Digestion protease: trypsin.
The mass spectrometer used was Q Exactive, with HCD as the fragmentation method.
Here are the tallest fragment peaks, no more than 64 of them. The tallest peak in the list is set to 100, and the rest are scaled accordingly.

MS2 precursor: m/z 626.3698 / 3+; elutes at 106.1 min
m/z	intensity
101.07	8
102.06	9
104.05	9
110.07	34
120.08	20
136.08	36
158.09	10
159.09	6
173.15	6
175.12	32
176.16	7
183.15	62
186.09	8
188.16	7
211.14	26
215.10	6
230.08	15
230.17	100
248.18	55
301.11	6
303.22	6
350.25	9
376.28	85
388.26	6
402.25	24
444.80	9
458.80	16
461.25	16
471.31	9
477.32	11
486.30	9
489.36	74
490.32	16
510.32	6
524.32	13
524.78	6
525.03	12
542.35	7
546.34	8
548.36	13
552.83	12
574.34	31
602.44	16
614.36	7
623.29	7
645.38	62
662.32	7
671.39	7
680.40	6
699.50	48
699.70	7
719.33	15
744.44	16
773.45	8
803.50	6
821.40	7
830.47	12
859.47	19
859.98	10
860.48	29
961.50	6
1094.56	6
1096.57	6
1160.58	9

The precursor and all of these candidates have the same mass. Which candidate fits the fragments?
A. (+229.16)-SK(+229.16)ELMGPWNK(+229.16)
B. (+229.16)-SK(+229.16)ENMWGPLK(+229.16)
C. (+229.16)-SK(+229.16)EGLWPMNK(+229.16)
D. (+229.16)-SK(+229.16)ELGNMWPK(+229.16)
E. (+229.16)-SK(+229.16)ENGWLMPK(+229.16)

(+229.16)-SK(+229.16)ELMGPWNK(+229.16), labeled A.

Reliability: 0.99
Peak annotations:
y1+ +K(+229.16) 376.28
y2+ +N 490.32
y4+ +PW 773.45
y5+ +G 830.47
b3+ +(+229.16)-SK(+229.16)E 803.50
b3++ 402.25
b4++ +L 458.80
b5++ +M 524.32
b6++ +G 552.83
imm. E 102.06
imm. M 104.05
imm. W 159.09
intact tag 230.17